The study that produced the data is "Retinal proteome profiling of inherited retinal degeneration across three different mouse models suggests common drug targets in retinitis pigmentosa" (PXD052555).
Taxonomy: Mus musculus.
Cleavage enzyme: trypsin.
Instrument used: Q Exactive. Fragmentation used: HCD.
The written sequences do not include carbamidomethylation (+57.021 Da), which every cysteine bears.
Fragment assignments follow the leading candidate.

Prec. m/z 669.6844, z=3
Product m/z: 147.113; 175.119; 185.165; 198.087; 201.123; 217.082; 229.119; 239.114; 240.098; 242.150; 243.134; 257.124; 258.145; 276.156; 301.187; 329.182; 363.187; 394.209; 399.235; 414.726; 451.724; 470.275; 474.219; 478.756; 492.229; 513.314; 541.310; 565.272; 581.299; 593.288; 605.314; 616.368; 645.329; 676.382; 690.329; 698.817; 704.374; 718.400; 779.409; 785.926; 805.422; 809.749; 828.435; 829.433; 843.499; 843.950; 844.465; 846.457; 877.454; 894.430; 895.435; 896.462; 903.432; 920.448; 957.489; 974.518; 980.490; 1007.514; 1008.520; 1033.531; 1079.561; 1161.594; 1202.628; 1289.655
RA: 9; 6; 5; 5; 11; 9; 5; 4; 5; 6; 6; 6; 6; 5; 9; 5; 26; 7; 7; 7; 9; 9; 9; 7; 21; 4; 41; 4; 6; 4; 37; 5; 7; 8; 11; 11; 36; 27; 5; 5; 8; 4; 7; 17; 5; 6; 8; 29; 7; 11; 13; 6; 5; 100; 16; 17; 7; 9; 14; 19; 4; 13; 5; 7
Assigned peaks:
| m/z | ion |
|---|---|
| 147.113 | y(1) +K |
| 276.156 | y(2) +E |
| 363.187 | y(3) +S |
| 492.229 | y(4) +E |
| 605.314 | y(5) +L |
| 718.400 | y(6) +I |
| 846.457 | y(7) +Q |
| 974.518 | y(8) +Q |
| 1202.628 | y(10) +DL |
| 399.235 | b(3) +RLE |
| 470.275 | b(4) +A |
| 541.310 | b(5) +A |
| 704.374 | b(6) +Y |
| 805.422 | b(7) +T |
| 920.448 | b(8) +D |
| 1033.531 | b(9) +L |
| 1161.594 | b(10) +Q |
| 581.299 | b(10)^2+ |
| 1289.655 | b(11) +Q |
| 645.329 | b(11)^2+ |
| 258.145 | y(2)-H2O |
| 474.219 | y(4)-H2O |
| 829.433 | y(7)-NH3 |
| 414.726 | y(7)-H2O^2+ |
| 957.489 | y(8)-NH3 |
| 478.756 | y(8)-H2O^2+ |
| 394.209 | b(7)-H2O^2+ |
| 451.724 | b(8)-H2O^2+ |
| 513.314 | a(5) |
| 676.382 | a(6) |
| 201.123 | int DL-CO |
| 217.082 | int TD |
| 229.119 | int DL |
| 242.150 | int LQ |
| 243.134 | int LE |
| 257.124 | int QQ |
What it could be:
1) RLEAAYTDLQQILESEK - 0.99
Modified residues: none | Theoretical neutral mass: 2006.0320 Da | Error: -0.3 ppm | Intensity explained: 75% | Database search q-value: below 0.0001 | Protein's organism: Mus musculus | Neutral mass: 2006.031 Da
Another precursor seems to contribute: ASGIIDTLFQDR, charge 2, m/z 668.35; its peaks: y(1) 175.119, b(4) 329.182, y(4) 565.272, y(6) 779.409, y(7) 894.430, y(8) 1007.514